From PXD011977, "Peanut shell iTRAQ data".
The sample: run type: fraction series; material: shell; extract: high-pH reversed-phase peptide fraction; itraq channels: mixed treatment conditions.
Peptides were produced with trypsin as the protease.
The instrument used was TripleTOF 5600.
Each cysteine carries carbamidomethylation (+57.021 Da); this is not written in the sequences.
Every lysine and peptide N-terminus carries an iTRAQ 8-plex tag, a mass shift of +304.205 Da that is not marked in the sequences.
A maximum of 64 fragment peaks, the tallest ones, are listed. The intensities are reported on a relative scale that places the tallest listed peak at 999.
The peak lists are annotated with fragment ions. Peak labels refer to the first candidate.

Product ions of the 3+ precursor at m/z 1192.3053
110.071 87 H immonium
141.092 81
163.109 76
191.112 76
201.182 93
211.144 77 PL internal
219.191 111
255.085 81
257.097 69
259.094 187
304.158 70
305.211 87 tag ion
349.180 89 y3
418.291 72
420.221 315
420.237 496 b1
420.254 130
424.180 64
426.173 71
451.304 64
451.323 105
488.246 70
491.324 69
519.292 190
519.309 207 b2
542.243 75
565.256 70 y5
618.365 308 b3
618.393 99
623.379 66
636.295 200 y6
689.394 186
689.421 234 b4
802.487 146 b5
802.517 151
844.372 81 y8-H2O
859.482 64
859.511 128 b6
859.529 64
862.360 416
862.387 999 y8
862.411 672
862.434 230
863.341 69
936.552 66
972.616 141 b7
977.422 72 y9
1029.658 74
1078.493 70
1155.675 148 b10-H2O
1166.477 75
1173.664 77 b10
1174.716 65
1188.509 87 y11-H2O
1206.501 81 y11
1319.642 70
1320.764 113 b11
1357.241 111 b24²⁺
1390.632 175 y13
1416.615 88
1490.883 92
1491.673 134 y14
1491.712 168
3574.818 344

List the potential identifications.
- DVVAIGIGGSFLGPLFVHTALQTDPEASESSR [confident]

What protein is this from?
Glucose-6-phosphate isomerase (Ahy_B10g105390, A0A444X813), residues 148 to 179 (shared; other genes: 1).

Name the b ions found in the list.
b1, b2, b3, b4, b5, b6, b7, b10, b11 and b24.

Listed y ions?
y3, y5, y6, y8, y9, y11, y13 and y14.

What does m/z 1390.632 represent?
m/z 1390.632 is identified as y13, representing the last 13 residues (ALQTDPEASESSR), charge 1+.